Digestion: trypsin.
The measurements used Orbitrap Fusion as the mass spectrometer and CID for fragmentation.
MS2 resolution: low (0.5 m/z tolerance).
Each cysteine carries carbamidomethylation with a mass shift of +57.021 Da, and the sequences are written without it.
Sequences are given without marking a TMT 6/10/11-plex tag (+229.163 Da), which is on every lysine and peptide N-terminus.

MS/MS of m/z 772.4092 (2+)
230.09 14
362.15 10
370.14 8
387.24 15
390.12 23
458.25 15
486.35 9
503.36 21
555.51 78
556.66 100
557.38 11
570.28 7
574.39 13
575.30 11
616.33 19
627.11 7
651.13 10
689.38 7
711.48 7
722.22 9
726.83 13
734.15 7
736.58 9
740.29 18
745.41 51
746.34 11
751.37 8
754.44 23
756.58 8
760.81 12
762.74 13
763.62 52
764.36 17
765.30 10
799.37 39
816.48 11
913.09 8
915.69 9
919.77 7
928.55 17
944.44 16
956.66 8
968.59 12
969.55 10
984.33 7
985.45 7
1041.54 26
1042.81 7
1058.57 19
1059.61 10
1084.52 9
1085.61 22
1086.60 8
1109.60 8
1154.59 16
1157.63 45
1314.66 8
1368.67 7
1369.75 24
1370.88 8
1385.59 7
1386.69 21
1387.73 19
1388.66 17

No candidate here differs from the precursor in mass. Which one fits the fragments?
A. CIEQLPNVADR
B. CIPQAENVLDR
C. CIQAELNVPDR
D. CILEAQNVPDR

D fits best. Matched ions (b and y): 8 for A, 12 for B, 11 for C and 15 for D.

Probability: 99%
Marked peaks: 387.24 = y3+; 486.35 = y4+; 799.37 = y7+; 928.55 = y8+; 1041.54 = y9+; 1154.59 = y10+; 390.12 = b1+; 503.36 = b2+; 616.33 = b3+; 745.41 = b4+; 816.48 = b5+; 944.44 = b6+; 1058.57 = b7+; 1157.63 = b8+; 1369.75 = b10+; 370.14 = y3-NH3+; 711.48 = y6-NH3+; 362.15 = a1+; 763.62 = parent-H2O++; 746.34 = b4+ M+1; 1059.61 = b7+ M+1; 1370.88 = b10+ M+1